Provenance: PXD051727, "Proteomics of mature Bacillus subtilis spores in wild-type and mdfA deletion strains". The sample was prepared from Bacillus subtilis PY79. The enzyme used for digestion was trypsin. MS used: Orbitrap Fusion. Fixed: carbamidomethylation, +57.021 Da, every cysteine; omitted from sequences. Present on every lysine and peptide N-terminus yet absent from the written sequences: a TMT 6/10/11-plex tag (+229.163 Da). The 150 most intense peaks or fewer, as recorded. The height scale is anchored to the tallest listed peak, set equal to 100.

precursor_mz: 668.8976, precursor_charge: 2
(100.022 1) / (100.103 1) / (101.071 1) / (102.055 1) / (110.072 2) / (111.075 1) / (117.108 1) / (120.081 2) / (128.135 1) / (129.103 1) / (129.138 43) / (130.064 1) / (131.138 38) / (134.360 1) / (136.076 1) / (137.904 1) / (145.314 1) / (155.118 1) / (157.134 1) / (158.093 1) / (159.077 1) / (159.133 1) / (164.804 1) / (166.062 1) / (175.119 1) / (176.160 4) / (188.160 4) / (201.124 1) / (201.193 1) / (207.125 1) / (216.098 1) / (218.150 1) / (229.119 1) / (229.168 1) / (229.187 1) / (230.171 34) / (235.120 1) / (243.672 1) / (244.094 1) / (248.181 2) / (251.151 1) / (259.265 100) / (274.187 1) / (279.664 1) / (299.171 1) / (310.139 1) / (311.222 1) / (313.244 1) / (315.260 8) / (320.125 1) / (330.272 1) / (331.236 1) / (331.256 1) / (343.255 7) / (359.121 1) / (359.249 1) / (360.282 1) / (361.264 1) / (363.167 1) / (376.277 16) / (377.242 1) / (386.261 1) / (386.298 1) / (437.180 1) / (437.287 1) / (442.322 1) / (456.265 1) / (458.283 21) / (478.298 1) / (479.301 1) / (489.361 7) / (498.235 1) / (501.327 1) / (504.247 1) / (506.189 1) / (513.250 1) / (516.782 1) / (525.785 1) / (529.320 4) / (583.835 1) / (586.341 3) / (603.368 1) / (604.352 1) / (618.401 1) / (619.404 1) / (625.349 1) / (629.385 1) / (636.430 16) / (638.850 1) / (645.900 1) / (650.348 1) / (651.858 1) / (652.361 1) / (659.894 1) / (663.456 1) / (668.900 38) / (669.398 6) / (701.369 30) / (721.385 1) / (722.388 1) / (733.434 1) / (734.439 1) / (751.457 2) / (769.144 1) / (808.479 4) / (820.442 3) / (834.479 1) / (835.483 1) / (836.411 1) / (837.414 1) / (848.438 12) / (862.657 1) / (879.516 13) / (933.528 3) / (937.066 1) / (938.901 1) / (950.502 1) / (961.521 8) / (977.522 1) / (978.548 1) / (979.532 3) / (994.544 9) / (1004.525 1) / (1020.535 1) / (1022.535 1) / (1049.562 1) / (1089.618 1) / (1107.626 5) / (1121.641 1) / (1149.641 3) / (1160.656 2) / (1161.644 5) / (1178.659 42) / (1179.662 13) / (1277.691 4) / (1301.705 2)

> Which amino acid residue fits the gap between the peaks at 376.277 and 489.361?
Gap of 113.084 observed, consistent with residue mass 113.084 for leucine or isoleucine (L/I).

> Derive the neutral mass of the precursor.
Multiplying (m/z − 1.00728) by 2 gives a neutral mass of 1335.781 Da.

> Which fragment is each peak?
y1 at 376.277 | y2 at 489.361 | y3 at 636.430 | y4 at 751.457 | y5 at 808.479 | y6 at 879.516 | y7 at 994.544 | b1 at 343.255 | b2 at 458.283 | b3 at 529.320 | b4 at 586.341 | b5 at 701.369 | b6 at 848.438 | b7 at 961.521 | y1-NH3 at 359.249 | y7-NH3 at 977.522 | a1 at 315.260 | a3 at 501.327 | a6 at 820.442 | a7 at 933.528 | precursor-H2O++ at 659.894 | precursor++ at 668.900 | int. DAG at 244.094 | int. GDF at 320.125 | int. DAGD at 359.121 | Imm-F at 120.081 | cleaved tag at 230.171 | tag reporter at 128.135 | tag reporter at 129.138 | tag reporter at 131.138 | precursor++ isotope at 669.398

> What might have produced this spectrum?
LDAGDFLK, confident, 99%

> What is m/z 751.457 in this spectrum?
Peak m/z 751.457 -> y4: the last 4 residues (DFLK), charge 1+.

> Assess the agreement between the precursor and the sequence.
Using the theoretical m/z of 668.8975, one obtains an error of +0.2 ppm.

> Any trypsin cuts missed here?
No site was missed.

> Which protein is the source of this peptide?
4-deoxy-L-threo-5-hexosulose-uronate ketol-isomerase (kduI, P50843), residues 59 to 66.